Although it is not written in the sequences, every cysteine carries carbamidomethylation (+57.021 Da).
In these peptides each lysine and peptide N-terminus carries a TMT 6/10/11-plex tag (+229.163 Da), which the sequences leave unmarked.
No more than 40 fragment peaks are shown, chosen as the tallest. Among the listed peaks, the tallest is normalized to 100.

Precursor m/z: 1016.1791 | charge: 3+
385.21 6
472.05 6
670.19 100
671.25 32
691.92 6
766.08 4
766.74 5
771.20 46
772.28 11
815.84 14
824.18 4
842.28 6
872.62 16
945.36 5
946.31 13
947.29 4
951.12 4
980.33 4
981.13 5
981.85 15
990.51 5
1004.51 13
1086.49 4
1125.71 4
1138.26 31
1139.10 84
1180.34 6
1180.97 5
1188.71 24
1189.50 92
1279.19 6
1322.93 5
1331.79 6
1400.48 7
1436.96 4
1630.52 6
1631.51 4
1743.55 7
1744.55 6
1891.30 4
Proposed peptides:
1. YTPCGAGSYTIMVLFADQATPTSPIR - 0.90
Mods: only the fixed ones
Precursor mass error: +0.4 ppm
Explained intensity: 67%
Bond coverage: 10 of 25
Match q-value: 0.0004
Precursor neutral mass: 3045.515 Da
Peak identities: {"385.21": "y3", "472.05": "y4", "670.19": "y6", "671.25": "y6+i", "771.20": "y7", "772.28": "y7+i", "815.84": "b13^2", "842.28": "y8", "872.62": "b14^2", "946.31": "b15^2", "981.85": "b16^2", "1138.26": "b19^2", "1189.50": "b20^2", "1400.48": "b11", "1630.52": "b13", "1631.51": "b13+i", "1743.55": "b14", "1744.55": "b14+i"}

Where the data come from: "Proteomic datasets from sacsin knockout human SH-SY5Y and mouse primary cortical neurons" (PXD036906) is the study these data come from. The sample is from Mus musculus. The enzyme used for digestion was trypsin. The experiment used CID for fragmentation. Fragment tolerance: 0.5 m/z.